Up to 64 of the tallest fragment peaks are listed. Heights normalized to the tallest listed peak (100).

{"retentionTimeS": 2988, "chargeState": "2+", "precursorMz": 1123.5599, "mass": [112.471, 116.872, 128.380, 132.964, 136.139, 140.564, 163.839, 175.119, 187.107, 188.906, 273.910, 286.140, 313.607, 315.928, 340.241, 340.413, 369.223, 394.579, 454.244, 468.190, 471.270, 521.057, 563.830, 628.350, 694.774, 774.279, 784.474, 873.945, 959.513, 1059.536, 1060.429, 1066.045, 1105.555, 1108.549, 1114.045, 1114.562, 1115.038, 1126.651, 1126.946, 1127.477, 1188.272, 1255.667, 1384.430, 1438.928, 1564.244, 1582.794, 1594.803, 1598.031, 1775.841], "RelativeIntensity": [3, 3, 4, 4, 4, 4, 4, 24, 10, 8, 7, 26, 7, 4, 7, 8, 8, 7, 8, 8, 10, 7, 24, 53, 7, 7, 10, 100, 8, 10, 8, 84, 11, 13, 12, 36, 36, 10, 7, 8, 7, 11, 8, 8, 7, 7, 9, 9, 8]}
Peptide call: DVAVDFTQDEWRLLSPAQR
Posterior probability: 0.90
Modifications: none
Formula: C99H152N28O32
Calculated mass: 2245.1127 Da
Precursor mass error: -3.3 ppm
Intensity explained: 66%
Backbone bonds with an ion: 8 of 18
Precursor neutral mass: 2245.105 Da
What each peak is: y1+ (175.119) | a2+ (187.107) | b3+ (286.140) | y4-NH3+ (454.244) | y4+ (471.270) | y9++ (563.830) | y10++ (628.350) | y7+ (784.474) | y14++ (873.945) | y18++ (1066.045) | prec-H2O++ (1114.562) | prec-NH3++ (1115.038) | y9+ (1126.651) | y10+ (1255.667) | y13-NH3+ (1582.794) | b15+ (1775.841)

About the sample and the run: Conditions of this sample: run type: standard. The fragmentation method was HCD. Origin: chemical peptide synthesis.